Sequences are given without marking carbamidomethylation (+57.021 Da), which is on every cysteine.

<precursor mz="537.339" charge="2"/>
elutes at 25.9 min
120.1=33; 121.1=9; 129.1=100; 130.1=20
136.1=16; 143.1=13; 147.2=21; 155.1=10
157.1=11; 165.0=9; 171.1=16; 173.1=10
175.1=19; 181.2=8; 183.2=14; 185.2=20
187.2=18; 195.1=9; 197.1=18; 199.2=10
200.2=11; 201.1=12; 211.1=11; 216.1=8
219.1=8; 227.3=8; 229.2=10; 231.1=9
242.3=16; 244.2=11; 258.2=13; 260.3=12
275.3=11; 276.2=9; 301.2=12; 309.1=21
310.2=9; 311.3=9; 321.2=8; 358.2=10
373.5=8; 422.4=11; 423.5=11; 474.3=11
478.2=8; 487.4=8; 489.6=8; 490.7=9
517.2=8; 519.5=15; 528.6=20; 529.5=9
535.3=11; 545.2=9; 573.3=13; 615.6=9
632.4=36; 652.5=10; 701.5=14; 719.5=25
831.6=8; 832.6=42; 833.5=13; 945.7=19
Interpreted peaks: y1 +K 147.2; y2 +Q 275.3; y3 +F 422.4; y4 +L 535.3; y5 +P 632.4; y6 +S 719.5; y7 +L 832.6; y8 +I 945.7; b2 +KI 242.3; b6 652.5; y1-H2O 129.1; y2-NH3 258.2; y6-H2O 701.5; precursor-H2O²⁺ 528.6; immonium F 120.1; y7 isotope 833.5
Candidate: KILSPLFQK, probability 99%
Molecular formula: C52H88N12O12
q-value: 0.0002
Source protein: Ketol-acid reductoisomerase (NADP(+)) (ilvC, P57655)
Order not fixed by the main ion series: none

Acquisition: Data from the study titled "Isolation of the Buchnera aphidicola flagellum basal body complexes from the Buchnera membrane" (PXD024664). Species of origin: Buchnera aphidicola str. APS (Acyrthosiphon pisum). Recorded for this sample: strain: APS (symbiont of Acyrthosiphon pisum); material: Buchnera cells isolated from pea aphids; host: Acyrthosiphon pisum line LSR1, 4th instar. The proteins underwent trypsin digestion. MS instrument: Orbitrap Fusion. Low-resolution MS/MS; allow 0.5 m/z on fragment masses.